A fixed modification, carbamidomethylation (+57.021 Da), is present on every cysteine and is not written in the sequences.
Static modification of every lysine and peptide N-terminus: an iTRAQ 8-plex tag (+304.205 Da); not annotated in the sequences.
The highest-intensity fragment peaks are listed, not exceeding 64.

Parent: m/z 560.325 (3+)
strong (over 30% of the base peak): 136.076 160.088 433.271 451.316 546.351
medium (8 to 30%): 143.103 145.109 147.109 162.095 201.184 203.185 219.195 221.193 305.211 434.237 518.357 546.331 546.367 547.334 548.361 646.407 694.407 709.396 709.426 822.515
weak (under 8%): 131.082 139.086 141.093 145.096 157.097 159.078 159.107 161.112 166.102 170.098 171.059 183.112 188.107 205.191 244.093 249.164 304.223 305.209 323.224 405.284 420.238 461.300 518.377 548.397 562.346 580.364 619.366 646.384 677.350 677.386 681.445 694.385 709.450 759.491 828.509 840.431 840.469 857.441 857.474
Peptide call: QIYIYNEK
Estimated confidence: 99%
Modified residues: only the fixed ones
Matched intensity: 45%
Backbone bonds with an ion: 7 of 7
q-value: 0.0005
Protein: Nuclear pore complex protein Nup93 (Nup93, Q8BJ71)
Position in protein: 188-195
Taxon: Mus musculus
Observed mass: 1677.953 Da
Order not fixed by the main ion series: none
Labelled peaks:
b1+ 433.271
immonium Y 136.076
b2+ 546.351
y1+ 451.316
b3+ 709.426
a2+ 518.357
b4+ 822.515
y3+ 694.407
y4-H2O++ 420.238
y2+ 580.364
y3-NH3+ 677.386
y2-H2O+ 562.346
y4+ 857.474
a1+ 405.284
int(NE) 244.093
y4-NH3+ 840.431

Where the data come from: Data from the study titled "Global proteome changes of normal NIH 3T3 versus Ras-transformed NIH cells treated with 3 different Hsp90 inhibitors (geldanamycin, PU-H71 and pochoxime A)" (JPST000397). Organism: Mus musculus. The sample: material: cultured fibroblast cells; time: 24 h treatment; medium: DMEM with 10% fetal bovine serum; mixed in run: normal NIH-3T3 and Ras-transformed NIH-3T3 cells treated with vehicle (DMSO), geldanamycin, PU-H71 or pochoxime A. Peptides were generated by digestion with trypsin. Spectra from TripleTOF 5600.